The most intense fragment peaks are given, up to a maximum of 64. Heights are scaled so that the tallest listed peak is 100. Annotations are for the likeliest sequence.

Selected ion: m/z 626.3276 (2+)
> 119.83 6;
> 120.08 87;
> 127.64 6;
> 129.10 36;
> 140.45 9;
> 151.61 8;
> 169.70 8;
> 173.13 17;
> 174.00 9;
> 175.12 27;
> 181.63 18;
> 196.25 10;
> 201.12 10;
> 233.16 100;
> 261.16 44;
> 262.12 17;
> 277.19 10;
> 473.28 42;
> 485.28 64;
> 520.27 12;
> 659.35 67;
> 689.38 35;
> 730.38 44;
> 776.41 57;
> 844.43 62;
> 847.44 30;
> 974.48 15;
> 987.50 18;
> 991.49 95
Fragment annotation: 175.12 is y1; 473.28 is y4; 659.35 is y6; 730.38 is y7; 844.43 is y8; 991.49 is y9; 261.16 is b2; 233.16 is a2; 262.12 is int FN; 120.08 is immonium F
Candidate: FIFNAGEGLQR, firm
Mods: none; Calculated monoisotopic mass: 1250.6408 Da; Precursor mass error: -0.1 ppm; Cleavages seen: 6 of 10; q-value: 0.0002; Order taken from the database: F1-I2, G6-E7, G8-Q10

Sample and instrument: This sample is of Arabidopsis thaliana origin. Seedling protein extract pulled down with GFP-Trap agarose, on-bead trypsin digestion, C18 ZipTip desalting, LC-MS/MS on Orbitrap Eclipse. Sample conditions: material: seedlings; time: 1 week old; genotype: wild type; treatment: GFP-Trap pull-down; extract: GFP-Trap immunoprecipitate, on-bead digest. Digestion of the proteins employed trypsin. Mass spectrometer Orbitrap Eclipse, fragmentation HCD.